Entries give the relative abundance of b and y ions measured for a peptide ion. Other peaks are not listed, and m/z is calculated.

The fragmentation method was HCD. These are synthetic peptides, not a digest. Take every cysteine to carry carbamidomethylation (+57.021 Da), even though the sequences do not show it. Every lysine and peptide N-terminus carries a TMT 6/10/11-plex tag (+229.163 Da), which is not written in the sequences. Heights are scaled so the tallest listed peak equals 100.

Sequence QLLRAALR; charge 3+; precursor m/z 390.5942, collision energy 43
175.119 70 y1
288.203 8 y2
293.693 2 y5++
350.235 4 y6++
358.229 100 b1
359.240 26 y3
370.753 28 b4++
406.271 8 b5++
406.777 10 y7++
430.277 33 y4
441.790 8 b6++
471.313 37 b2
584.397 6 b3
699.462 1 y6
811.535 2 b5
812.547 2 y7

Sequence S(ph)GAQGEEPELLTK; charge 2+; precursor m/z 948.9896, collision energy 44
376.276 100 y1
397.169 22 b1
454.190 7 b2
477.323 82 y2
525.227 15 b3
590.407 37 y3
653.286 8 b4
703.492 19 y4
710.307 2 b5
832.534 4 y5
839.350 3 b6
929.587 26 y6
968.392 3 b7
1058.630 3 y7

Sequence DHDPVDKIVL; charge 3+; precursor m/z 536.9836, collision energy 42
132.102 2 y1
231.170 9 y2
241.632 36 b2++
299.145 86 b3++
344.254 1 y3
345.197 26 b1
347.672 27 b4++
397.206 4 b5++
454.719 20 b6++
482.256 26 b2
597.283 100 b3
633.348 9 b7++
694.336 3 b4
701.512 5 y4
816.539 6 y5
908.431 3 b6

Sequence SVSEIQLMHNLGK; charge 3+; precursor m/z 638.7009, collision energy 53
317.202 27 b1
376.276 9 y1
416.271 26 b2
433.297 25 y2
503.303 31 b3
546.381 11 y3
632.345 100 b4
660.424 8 y4
745.429 21 b5
797.483 1 y5
873.488 15 b6
986.572 1 b7

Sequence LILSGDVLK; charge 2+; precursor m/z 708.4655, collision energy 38
343.254 100 b1
376.276 60 y1
456.338 82 b2
489.360 30 y2
569.422 44 b3
588.428 56 y3
656.454 19 b4
703.455 8 y4
713.476 6 b5
760.477 24 y5
828.503 52 b6
847.509 50 y6
927.571 21 b7
960.593 50 y7
1040.655 14 b8
1073.677 32 y8

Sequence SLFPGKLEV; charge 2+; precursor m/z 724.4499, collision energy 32
317.202 35 b1
430.286 59 b2
436.276 7 y6++
509.810 4 y7++
544.847 31 b6++
577.355 97 b3
601.389 34 b7++
665.910 92 b8++
674.407 9 b4
717.471 5 y4
731.429 3 b5
774.492 9 y5
871.545 100 y6
1018.613 26 y7
1131.698 10 y8

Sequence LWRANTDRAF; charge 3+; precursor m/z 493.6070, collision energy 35
166.086 43 y1
237.123 9 y2
343.221 19 b3++
343.254 34 b1
378.740 3 b4++
393.224 47 y3
435.761 11 b5++
475.744 4 y8++
486.285 12 b6++
508.251 16 y4
529.334 30 b2
543.798 100 b7++
568.783 17 y9++
609.299 21 y5
723.342 23 y6
794.379 27 y7
1086.589 2 b7

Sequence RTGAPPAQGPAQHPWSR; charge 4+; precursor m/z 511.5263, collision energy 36
175.119 17 y1
262.151 7 y2
272.674 2 b3++
273.145 16 y4++
308.192 12 b4++
341.675 6 y5++
356.719 16 b5++
405.245 7 b6++
440.764 26 b7++
448.230 12 y3
489.749 4 y8++
500.274 4 b13+++
504.793 25 b8++
518.260 3 y9++
533.304 68 b9++
545.283 100 y4
553.278 2 y16+++
581.830 7 b10++
615.378 6 b4
617.349 31 b11++
666.334 3 y12++
681.378 40 b12++
682.342 23 y5
714.860 4 y13++
749.907 3 b13++
810.401 6 y6
880.520 4 b7
881.438 6 y7
978.490 2 y8
1008.579 3 b8
1035.512 5 y9
1065.600 5 b9
1233.690 3 b11
1361.749 2 b12

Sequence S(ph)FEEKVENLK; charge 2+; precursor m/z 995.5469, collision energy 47
376.276 100 y1
397.169 7 b1
489.360 34 y2
594.889 3 y6++
603.403 32 y3
732.445 24 y4
831.514 12 y5

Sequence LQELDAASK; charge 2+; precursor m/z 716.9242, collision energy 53
343.254 100 b1
376.276 21 y1
463.308 17 y2
471.313 56 b2
534.345 7 y3
600.355 31 b3
605.382 9 y4
713.440 5 b4
720.409 2 y5
828.466 23 b5
833.493 1 y6
899.504 2 b6

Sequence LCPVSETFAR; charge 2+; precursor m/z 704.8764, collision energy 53
175.119 100 y1
246.156 20 y2
343.254 71 b1
393.224 6 y3
494.272 14 y4
503.285 98 b2
600.338 7 b3
623.315 2 y5
699.406 9 b4
710.347 4 y6
786.438 6 b5
809.415 2 y7
906.468 4 y8
915.481 3 b6